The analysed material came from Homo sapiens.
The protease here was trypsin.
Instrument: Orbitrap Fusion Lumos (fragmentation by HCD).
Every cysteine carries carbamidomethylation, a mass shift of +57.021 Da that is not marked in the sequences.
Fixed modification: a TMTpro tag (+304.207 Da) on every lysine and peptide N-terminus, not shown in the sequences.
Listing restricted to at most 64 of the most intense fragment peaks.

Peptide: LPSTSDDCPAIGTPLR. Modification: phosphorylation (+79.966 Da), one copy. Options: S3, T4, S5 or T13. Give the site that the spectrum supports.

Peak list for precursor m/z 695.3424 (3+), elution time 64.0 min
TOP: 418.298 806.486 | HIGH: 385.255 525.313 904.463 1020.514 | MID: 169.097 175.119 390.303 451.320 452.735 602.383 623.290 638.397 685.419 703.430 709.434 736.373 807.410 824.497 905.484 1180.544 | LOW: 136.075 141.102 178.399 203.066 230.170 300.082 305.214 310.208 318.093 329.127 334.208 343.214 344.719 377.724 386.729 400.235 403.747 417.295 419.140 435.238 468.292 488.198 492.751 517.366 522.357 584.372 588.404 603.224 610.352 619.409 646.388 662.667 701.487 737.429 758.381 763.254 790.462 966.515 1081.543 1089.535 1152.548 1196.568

The modification is on T13: LPSTSDDCPAIGT(+79.97)PLR. The ion evidence from y8+ at 904.463, b7+ at 1020.514 and b8+ at 1180.544 matches a modified T13 and not a modification on S5. With the modification on T13 there is a fit to y8+ at 904.463, b7+ at 1020.514 and b8+ at 1180.544; with it on T4 there is not. With the modification on T13 there is a fit to y8+ at 904.463, b7+ at 1020.514 and b8+ at 1180.544; with it on S3 there is not.

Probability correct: 99%
Ions assigned: int. PA-CO = 141.10, int. PA = 169.10, y1+ = 175.12, int. SD = 203.07, int. SDD-H2O = 300.08, cleaved tag = 305.21, int. SDD = 318.09, int. CPA = 329.13, y3+ = 385.26, a1+ = 390.30, y8-H3PO4++ = 403.75, b1+ = 418.30, int. TSDD = 419.14, y8++ = 452.74, y4-H3PO4+ = 468.29, int. PSTSD = 488.20, y5-H3PO4+ = 525.31, b3-H2O+ = 584.37, b3+ = 602.38, int. PSTSDD = 603.22, y5+ = 623.29, y6-H3PO4+ = 638.40, b4-H2O+ = 685.42, b4+ = 703.43, y7-H3PO4+ = 709.43, y6+ = 736.37, b5+ = 790.46, y8-H3PO4+ = 806.49, y7+ = 807.41, y8+ = 904.46, b6+ = 905.48, y9-H3PO4+ = 966.52, b7+ = 1020.51, y10-H3PO4+ = 1081.54, a8+ = 1152.55, b8+ = 1180.54, y11-H3PO4+ = 1196.57